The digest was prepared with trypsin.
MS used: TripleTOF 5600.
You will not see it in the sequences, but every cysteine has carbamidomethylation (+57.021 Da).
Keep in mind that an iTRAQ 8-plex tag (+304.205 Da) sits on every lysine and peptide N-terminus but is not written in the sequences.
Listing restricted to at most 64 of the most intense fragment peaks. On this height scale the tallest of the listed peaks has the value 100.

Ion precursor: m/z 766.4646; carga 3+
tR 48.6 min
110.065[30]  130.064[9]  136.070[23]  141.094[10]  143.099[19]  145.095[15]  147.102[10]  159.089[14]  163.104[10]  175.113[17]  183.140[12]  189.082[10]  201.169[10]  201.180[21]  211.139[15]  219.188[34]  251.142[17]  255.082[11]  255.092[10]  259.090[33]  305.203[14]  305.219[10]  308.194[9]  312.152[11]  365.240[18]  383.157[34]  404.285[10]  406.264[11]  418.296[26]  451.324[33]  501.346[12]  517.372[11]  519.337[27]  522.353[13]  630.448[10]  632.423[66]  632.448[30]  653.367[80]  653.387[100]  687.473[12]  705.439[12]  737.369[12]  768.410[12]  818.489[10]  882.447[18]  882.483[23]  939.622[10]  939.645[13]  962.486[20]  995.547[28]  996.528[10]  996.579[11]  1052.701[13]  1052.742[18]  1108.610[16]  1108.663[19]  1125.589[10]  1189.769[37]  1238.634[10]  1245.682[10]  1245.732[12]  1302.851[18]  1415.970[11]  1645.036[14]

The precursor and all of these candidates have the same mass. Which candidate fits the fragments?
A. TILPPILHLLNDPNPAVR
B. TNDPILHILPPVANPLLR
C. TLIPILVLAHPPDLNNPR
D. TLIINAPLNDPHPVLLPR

A fits best. Number of matched b and y ions: 12 for A, 1 for B, 3 for C and 3 for D.

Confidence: confident
Annotation: 406.264 [b1], 519.337 [b2], 632.423 [b3], 653.367 [y6], 768.410 [y7], 882.447 [y8], 939.622 [b6], 1052.701 [b7], 1108.610 [y10], 1189.769 [b8], 1245.682 [y11], 1302.851 [b9]